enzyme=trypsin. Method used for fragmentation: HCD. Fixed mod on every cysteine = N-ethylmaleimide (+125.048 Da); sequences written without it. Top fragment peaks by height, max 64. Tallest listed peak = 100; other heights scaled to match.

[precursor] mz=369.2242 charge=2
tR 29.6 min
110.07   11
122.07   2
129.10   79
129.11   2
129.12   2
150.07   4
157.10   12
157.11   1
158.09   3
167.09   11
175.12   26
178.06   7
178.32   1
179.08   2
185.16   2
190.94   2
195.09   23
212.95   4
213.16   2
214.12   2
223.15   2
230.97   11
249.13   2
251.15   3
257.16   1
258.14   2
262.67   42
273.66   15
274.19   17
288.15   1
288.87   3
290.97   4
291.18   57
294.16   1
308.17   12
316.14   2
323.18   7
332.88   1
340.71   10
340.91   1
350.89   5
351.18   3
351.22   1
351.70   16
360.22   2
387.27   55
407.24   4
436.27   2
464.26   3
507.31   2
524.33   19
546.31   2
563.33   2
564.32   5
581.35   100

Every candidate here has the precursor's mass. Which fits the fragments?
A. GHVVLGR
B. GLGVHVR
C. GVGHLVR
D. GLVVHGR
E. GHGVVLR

Answer C: GVGHLVR.

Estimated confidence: near certain
Fragment ions:
581.35	y5
129.10	a2
291.18	y5(2+)
387.27	y3
262.67	y4(2+)
175.12	y1
195.09	internal GH
524.33	y4
274.19	y2
157.10	b2
308.17	internal GHL
167.09	internal GH-28
110.07	imm. H
340.71	y6(2+)
323.18	a4
564.32	y5-17
407.24	internal VGHL
251.15	internal HL
351.18	b4
158.09	y1-17
464.26	b5
436.27	a5
223.15	internal HL-28
214.12	b3
360.22	precursor-18(2+)
185.16	internal LV-28
129.11	imm. R
213.16	internal LV
563.33	b6
257.16	y2-17
294.16	internal VGH